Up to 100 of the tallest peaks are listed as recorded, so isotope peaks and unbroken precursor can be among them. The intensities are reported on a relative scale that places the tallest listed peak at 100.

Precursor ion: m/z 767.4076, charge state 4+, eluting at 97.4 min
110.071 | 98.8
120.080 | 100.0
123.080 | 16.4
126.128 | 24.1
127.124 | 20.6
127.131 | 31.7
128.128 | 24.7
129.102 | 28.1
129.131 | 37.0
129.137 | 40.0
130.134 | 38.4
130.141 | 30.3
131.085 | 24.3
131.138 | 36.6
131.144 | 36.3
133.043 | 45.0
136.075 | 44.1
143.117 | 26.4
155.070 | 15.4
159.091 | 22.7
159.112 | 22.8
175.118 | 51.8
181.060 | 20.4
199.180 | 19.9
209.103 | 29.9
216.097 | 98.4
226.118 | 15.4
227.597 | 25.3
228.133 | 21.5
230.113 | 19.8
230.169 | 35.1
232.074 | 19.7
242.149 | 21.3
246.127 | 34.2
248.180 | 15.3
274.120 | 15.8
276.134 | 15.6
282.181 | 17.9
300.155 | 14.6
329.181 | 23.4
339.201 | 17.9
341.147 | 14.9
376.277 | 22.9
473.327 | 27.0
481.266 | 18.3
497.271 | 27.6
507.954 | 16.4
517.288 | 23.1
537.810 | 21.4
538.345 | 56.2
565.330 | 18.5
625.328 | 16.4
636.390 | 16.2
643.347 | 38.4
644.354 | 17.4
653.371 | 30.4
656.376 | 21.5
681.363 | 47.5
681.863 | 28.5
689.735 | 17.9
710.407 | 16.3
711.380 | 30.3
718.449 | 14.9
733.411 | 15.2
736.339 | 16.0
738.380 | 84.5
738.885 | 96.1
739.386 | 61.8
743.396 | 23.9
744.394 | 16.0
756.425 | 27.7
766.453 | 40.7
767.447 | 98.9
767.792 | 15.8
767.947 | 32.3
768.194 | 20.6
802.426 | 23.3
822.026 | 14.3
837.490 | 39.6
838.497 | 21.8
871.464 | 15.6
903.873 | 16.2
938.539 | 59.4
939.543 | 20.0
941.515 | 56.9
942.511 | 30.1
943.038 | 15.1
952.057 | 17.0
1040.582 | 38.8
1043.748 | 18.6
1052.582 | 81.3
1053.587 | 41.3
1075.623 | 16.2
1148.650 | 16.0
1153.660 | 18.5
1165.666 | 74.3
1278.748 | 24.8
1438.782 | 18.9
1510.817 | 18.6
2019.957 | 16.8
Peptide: SQLQSVLLC(cam)GIETQAC(cam)ILNTALDLLHR (0.99)
Elemental formula: C131H224N38O42S2 | Intensity explained: 39% | Protein match: Isochorismatase domain-containing protein 2A (Isoc2a, P85094) | Organism: Mus musculus | Measured neutral mass: 3065.601 Da
Peaks accounted for:
- 110.071: imm(H)
- 126.128: reporter ion
- 127.124: reporter ion
- 127.131: reporter ion
- 128.128: reporter ion
- 129.131: reporter ion
- 129.137: reporter ion
- 130.134: reporter ion
- 130.141: reporter ion
- 131.138: reporter ion
- 131.144: reporter ion
- 133.043: imm(C(cam))
- 175.118: y1
- 216.097: b2
- 300.155: internal GIE
- 329.181: b3
- 538.345: y4
- 625.328: b6-H2O
- 653.371: y5
- 711.380: y12-NH3++
- 756.425: b7
- 837.490: y7
- 838.497: y7 isotope
- 938.539: y8
- 939.543: y8 isotope
- 1052.582: y9
- 1053.587: y9 isotope
- 1148.650: y10-NH3
- 1165.666: y10
- 1278.748: y11
- 1438.782: y12

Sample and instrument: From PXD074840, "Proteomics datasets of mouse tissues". The origin of the sample is Mus musculus. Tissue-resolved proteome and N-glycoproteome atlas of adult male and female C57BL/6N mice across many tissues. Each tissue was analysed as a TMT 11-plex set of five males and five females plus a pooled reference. Conditions of this sample: strain: C57BL/6N; sex: male and female mixed in TMT set. Enzymatic digestion was performed using trypsin. Fragmentation: HCD; instrument: Orbitrap Exploris 240.